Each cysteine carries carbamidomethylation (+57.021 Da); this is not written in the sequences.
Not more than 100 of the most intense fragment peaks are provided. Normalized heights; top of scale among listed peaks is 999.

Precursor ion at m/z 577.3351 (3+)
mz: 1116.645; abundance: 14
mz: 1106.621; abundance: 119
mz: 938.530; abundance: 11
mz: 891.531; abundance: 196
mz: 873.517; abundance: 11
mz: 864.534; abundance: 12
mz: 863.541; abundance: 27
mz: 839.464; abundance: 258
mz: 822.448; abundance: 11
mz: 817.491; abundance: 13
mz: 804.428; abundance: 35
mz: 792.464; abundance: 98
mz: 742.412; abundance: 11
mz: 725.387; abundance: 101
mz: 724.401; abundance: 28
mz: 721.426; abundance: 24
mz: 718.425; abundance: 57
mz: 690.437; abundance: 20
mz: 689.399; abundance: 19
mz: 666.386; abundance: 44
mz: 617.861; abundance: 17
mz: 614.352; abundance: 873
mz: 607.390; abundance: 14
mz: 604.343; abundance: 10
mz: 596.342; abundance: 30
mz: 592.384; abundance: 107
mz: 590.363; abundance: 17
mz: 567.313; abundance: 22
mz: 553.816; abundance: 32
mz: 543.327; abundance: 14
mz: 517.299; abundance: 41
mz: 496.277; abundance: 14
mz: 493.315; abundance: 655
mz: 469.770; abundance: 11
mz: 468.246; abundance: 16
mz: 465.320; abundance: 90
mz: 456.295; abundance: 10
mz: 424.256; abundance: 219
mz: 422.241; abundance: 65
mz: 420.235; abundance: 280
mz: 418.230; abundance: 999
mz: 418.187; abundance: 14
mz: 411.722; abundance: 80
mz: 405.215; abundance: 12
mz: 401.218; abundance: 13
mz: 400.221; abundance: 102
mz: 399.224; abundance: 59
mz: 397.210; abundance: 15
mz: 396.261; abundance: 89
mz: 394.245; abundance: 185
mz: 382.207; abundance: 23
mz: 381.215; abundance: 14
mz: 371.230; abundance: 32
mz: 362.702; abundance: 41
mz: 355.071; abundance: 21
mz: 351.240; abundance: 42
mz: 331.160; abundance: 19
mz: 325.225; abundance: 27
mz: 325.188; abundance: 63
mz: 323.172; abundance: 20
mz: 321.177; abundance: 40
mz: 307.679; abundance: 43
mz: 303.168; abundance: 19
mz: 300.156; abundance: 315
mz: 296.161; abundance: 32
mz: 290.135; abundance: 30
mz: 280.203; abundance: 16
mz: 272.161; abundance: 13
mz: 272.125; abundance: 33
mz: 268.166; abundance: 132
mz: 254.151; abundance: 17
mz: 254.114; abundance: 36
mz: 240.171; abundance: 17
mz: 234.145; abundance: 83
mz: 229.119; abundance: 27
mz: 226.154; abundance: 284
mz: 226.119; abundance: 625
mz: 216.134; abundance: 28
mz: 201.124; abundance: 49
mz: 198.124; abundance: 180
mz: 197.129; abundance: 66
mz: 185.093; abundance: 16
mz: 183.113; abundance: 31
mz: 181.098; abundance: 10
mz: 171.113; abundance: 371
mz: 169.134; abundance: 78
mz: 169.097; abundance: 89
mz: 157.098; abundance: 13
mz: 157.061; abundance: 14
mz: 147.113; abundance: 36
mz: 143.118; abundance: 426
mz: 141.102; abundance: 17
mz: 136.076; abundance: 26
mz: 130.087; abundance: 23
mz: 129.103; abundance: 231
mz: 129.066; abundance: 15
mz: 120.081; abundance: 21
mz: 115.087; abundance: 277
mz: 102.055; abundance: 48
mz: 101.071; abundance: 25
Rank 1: GLEVPKPAVPQPVPSSK
Estimated probability: 99%
Other possibilities: none
Chemical formula: C79H132N20O23 | Theoretical neutral mass: 1728.9774 Da | Share of listed intensity explained: 86% | Cleavages seen: 15 of 16 | From protein: Polycomb group RING finger protein 6 (PCGF6, Q9BYE7) | Observed mass: 1728.983 Da | Residues the ladder does not order: G1-L2
Fragment matches: 101.071 is imm(Q), 102.055 is imm(E), 129.103 is y_1-H2O, 130.087 is y_1-NH3, 141.102 is int PA-CO, 143.118 is a_2, 147.113 is y_1, 157.098 is int PS-CO, 169.097 is int PA, 169.134 is int VP-CO, 171.113 is b_2, 185.093 is int PS, 197.129 is int VP, 198.124 is int PQ-CO, 201.124 is int EV-CO, 216.134 is y_2-H2O, 226.119 is int PQ, 226.154 is int PK, 229.119 is int EV, 234.145 is y_2, 254.114 is int PSS-H2O, 268.166 is int PAV, 272.125 is int PSS, 272.161 is a_3, 300.156 is b_3, 303.168 is y_3-H2O, 307.679 is y_6^2, 321.177 is y_3, 323.172 is int PQP, 325.188 is int VPQ, 325.225 is int VPK, 362.702 is y_7-H2O^2, 371.230 is a_4, 381.215 is b_4-H2O, 394.245 is int PKPA, 396.261 is int KPAV, 399.224 is b_4, 400.221 is y_4-H2O, 411.722 is y_8-NH3^2, 418.230 is y_4, 420.235 is y_8^2, 422.241 is int VPQP, 468.246 is int PVPSS, 469.770 is y_9^2, 493.315 is int PKPAV, 496.277 is b_5, 517.299 is y_5, 553.816 is y_11^2, 590.363 is int PKPAVP, 596.342 is y_6-H2O, 614.352 is y_6, 617.861 is y_12^2, 666.386 is y_13^2, 721.426 is b_7, 724.401 is y_7-H2O, 725.387 is y_7-NH3, 742.412 is y_7, 792.464 is b_8, 839.464 is y_8, 863.541 is a_9, 873.517 is b_9-H2O, 891.531 is b_9, 938.530 is y_9, 1106.621 is y_11, 1116.645 is b_11

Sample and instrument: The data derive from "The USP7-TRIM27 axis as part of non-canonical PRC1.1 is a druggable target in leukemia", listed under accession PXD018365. Sampled organism(s): Homo sapiens. Proteolysis: trypsin. How were the spectra acquired? On Q Exactive, using HCD.